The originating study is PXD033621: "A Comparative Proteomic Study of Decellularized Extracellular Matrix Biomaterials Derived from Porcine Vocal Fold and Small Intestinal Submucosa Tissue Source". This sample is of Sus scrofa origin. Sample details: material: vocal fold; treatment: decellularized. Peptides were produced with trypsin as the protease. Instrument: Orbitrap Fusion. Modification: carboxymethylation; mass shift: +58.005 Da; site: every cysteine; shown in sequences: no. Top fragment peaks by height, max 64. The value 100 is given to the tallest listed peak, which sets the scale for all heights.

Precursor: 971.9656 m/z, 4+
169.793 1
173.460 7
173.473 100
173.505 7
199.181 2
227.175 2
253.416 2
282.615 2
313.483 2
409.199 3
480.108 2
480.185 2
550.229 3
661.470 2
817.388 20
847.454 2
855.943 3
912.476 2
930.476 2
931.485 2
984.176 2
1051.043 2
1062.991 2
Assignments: 199.181 -> a2, 227.175 -> b2, 409.199 -> y8++, 550.229 -> y5, 817.388 -> y8, 930.476 -> y9, 931.485 -> y9 13C
Top hit: ILCPGGEGFRPNPITVILEDIDECQELPGLCQGGK
Confidence: 0.60
Close rivals: none